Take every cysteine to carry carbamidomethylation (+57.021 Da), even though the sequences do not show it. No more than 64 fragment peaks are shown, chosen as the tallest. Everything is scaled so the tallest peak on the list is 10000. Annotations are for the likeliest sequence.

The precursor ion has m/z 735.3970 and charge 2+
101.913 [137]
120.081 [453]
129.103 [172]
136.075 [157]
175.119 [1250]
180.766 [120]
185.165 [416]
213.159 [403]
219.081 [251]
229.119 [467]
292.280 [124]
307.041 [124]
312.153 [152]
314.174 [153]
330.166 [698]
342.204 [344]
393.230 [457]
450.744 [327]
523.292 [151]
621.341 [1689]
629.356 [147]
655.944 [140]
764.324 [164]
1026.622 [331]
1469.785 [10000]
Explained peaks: 120.08 (F immonium); 175.12 (y1); 229.12 (b2); 342.20 (b3); 393.23 (y6++); 450.74 (y7++); 621.34 (y10++); 629.36 (y5); 1469.79 (p)
Ranking:
* LDLIDDRHGIFR [0.99]
Calculated mass: 1468.7787 Da | Mass error: +0.5 ppm | Bond coverage: 6 of 11 | Precursor neutral mass: 1468.779 Da | Residues the ladder does not order: L1-D2, I4-D5, H8-F11

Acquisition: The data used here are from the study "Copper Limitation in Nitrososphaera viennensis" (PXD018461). The sample was taken from Nitrososphaera viennensis EN76. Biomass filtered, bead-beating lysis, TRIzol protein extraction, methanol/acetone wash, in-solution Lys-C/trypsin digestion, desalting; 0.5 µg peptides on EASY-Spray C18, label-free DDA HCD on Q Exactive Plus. Conditions of this sample: strain: EN76; material: cells; treatment: copper limitation (TETA chelator); time: 13 days; extract: TRIzol protein extract. The protein sample was treated with trypsin for digestion. The data come from Q Exactive Plus. Note that fragments of known charge are reported as if singly charged.